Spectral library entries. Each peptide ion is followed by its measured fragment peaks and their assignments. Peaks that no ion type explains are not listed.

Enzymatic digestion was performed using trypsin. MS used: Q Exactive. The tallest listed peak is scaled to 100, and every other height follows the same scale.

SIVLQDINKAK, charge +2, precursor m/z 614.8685
1028.609, 36 (y9);
1011.585, 4 (b9);
929.540, 52 (y8);
912.516, 5 (y8-NH3);
816.456, 37 (y7);
799.429, 25 (y7-NH3);
798.449, 8 (y7-H2O);
688.397, 25 (y6);
573.372, 13 (y5);
514.808, 16 (y9++);
465.273, 14 (y8++);
460.286, 11 (y4);
413.274, 5 (b4);
400.219, 7 (y7-NH3++);
357.176, 11 (internal LQD);
346.244, 7 (y3);
300.191, 37 (b3);
201.123, 95 (b2);
173.128, 100 (a2);
147.113, 20 (y1);
130.086, 11 (y1-NH3)
Match probability: 99%

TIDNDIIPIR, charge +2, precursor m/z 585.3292
955.518, 84 (y8);
938.492, 8 (y8-NH3);
840.492, 23 (y7);
823.470, 2 (y7-NH3);
726.450, 14 (y6);
611.422, 30 (y5);
559.235, 3 (b5);
542.207, 3 (b5-NH3);
498.339, 19 (y4);
458.187, 5 (internal IDND);
385.255, 36 (y3);
368.227, 11 (y3-NH3);
345.103, 8 (internal DND);
343.161, 2 (internal IDN);
330.165, 3 (b3);
288.201, 4 (y2);
215.138, 19 (b2);
211.143, 4 (internal IP);
187.144, 100 (a2);
183.149, 7 (internal IP-CO);
175.119, 31 (y1)
Match probability: 99%

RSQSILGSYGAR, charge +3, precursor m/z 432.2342
829.450, 2 (b8);
811.439, 2 (b8-H2O);
742.419, 7 (b7);
723.377, 49 (y7);
714.428, 1 (a7);
705.364, 8 (y7-H2O);
685.399, 8 (b6);
657.405, 9 (a6);
610.294, 100 (y6);
592.283, 15 (y6-H2O);
572.314, 78 (b5);
553.272, 22 (y5);
544.320, 51 (a5);
466.240, 27 (y4);
459.230, 83 (b4);
441.220, 34 (b4-H2O);
372.199, 14 (b3);
303.177, 32 (y3);
286.151, 8 (y3-NH3);
246.156, 9 (y2);
221.114, 8 (b4-H2O++);
201.123, 12 (internal SI);
175.119, 59 (y1);
173.128, 11 (internal SI-CO);
158.092, 16 (y1-NH3);
136.076, 38 (imm. Y)
Match probability: 99%

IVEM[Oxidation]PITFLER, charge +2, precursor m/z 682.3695
1250.641, 3 (y10);
1186.646, 3 (y10-CH4SO);
1151.579, 9 (y9);
1087.578, 27 (y9-CH4SO);
958.536, 9 (y8-CH4SO);
875.497, 100 (y7);
778.448, 6 (y6);
665.361, 21 (y5);
650.369, 14 (parent-CH4SO++);
564.313, 7 (y4);
489.237, 3 (b4);
438.252, 8 (y7++);
417.245, 4 (y3);
376.153, 3 (internal VEM[Oxidation]);
342.202, 14 (b3);
312.191, 3 (internal PIT);
213.160, 19 (b2);
185.165, 36 (a2);
175.119, 21 (y1)
Match probability: 99%